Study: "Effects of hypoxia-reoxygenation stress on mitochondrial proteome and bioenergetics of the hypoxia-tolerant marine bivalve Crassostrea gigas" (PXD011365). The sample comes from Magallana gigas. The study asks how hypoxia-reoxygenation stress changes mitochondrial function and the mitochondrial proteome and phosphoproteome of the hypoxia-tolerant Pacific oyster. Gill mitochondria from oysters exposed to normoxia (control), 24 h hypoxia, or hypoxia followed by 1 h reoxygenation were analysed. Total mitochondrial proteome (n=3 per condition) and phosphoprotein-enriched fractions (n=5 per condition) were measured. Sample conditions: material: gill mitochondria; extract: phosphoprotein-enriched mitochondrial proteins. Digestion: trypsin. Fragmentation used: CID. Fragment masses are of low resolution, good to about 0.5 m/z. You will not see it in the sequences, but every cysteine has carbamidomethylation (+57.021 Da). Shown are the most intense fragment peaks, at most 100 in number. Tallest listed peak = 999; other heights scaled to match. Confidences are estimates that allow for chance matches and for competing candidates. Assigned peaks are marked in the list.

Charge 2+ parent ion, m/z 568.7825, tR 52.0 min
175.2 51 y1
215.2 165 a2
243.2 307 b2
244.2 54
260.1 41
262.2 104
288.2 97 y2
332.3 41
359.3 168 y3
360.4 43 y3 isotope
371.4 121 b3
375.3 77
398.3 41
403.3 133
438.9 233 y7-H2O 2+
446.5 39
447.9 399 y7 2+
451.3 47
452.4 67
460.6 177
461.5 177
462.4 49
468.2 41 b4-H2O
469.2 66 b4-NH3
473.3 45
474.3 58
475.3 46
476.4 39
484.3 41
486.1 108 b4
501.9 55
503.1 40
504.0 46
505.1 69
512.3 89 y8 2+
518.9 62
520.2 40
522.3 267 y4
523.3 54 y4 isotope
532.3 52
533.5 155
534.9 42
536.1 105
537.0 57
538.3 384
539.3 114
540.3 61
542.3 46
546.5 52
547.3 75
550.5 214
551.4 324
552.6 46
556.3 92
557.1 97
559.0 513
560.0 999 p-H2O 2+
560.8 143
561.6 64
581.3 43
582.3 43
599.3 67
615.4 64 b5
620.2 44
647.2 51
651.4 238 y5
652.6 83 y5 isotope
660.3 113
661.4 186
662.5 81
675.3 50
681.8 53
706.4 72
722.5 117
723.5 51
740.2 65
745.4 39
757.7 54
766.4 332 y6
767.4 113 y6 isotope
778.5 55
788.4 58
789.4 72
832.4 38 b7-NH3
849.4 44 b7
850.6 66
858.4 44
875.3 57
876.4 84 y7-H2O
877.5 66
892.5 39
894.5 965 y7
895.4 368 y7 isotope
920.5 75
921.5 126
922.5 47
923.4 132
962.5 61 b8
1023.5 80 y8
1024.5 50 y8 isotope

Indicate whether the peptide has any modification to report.
None.

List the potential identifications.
{"IEQDEYALR": "99%"}

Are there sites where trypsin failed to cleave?
No site was missed.

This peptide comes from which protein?
acetyl-CoA C-acyltransferase (A0A8W8KQB7), residues 231 to 239; it is shared, with other genes numbering 1.

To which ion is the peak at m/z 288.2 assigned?
The peak at m/z 288.2 belongs to y2, i.e. the last 2 residues (LR), charge 1+.

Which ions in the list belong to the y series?
y1, y2, y3, y4, y5, y6, y7 and y8.